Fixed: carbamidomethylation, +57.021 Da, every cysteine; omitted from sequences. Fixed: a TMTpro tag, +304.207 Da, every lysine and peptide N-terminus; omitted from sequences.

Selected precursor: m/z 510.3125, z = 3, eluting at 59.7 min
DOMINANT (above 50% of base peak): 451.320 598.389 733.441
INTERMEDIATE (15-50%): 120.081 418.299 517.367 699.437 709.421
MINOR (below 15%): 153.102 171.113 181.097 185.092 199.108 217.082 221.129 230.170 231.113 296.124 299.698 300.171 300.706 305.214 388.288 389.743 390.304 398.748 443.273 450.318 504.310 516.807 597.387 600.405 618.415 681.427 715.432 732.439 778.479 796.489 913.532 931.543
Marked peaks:
733.441  b4
598.389  y2
451.320  y1
120.081  imm F
418.299  b1
517.367  b2
699.437  y3
171.113  int(PT-CO)
618.415  b3
398.748  y4^2+
913.532  b6-H2O
199.108  int(PT)
931.543  b6
181.097  int(PT-H2O)
778.479  y4-H2O
600.405  b3-H2O
796.489  y4
504.310  parent-H2O^3+
299.698  y2^2+
389.743  y4-H2O^2+
715.432  b4-H2O
305.214  intact tag
217.082  int(TD)
390.304  a1
681.427  y3-H2O
Candidate sequences: {"LVTDPTFK": "90%"}
Modifications: only the fixed ones
Chemical formula: C59[13C]14H119N11[15N]4O19
Theoretical neutral mass: 1527.9158 Da
Error: -0.1 ppm
Matched intensity: 88%
Cleavages seen: 7 of 7
Measured neutral mass: 1527.916 Da
Order not shown by the fragments: none

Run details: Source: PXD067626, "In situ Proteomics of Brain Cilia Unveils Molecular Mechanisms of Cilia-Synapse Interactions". Sample from Mus musculus. Experimental condition: extract: streptavidin-enriched biotinylated proteins; fraction: fraction 8. Cleavage enzyme: trypsin. Fragmentation method: HCD.